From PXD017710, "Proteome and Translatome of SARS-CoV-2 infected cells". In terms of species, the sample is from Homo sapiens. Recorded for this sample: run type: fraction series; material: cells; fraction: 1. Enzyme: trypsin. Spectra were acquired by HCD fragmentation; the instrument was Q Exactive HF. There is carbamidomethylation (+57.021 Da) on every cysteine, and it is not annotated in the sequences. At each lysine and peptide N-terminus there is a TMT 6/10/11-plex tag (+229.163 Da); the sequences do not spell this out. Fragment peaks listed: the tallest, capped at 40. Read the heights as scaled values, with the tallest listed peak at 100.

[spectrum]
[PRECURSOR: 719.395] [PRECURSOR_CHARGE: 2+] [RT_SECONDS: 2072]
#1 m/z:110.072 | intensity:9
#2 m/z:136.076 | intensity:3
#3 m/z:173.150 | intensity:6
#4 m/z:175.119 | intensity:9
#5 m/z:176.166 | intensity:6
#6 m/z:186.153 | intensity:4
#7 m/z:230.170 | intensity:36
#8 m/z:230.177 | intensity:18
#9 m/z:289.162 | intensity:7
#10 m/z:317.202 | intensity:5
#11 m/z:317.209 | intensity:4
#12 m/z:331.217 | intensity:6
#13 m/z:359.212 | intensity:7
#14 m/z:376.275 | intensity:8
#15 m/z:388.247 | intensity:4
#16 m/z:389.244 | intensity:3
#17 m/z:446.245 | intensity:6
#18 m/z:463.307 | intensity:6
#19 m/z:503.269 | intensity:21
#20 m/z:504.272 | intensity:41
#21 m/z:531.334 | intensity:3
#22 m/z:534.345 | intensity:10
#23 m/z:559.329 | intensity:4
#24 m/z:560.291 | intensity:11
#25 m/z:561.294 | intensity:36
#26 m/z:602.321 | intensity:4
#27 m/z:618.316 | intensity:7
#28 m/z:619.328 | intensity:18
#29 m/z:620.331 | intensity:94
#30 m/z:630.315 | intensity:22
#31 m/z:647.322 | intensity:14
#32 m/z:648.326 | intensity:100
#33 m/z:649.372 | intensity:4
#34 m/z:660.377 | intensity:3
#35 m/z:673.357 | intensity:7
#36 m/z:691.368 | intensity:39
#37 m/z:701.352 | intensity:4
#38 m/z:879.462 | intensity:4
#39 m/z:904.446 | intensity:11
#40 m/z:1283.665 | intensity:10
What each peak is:
376.28 → y1+
463.31 → y2+
534.35 → y3+
649.37 → y4+
879.46 → y6+
359.21 → b1+
446.25 → b2+
559.33 → b3+
660.38 → b4+
904.45 → b6+
331.22 → a1+
531.33 → a3+
230.17 → whole tag
ID: ESLTEDASK (highly likely, 90%)
Calculated monoisotopic mass: 1436.7764 Da | Matched intensity: 18% | Protein: Fanconi anemia group D2 protein (FANCD2, Q9BXW9) | Protein positions: 14-22 | Neutral mass: 1436.775 Da | Residues whose order the peaks leave open: none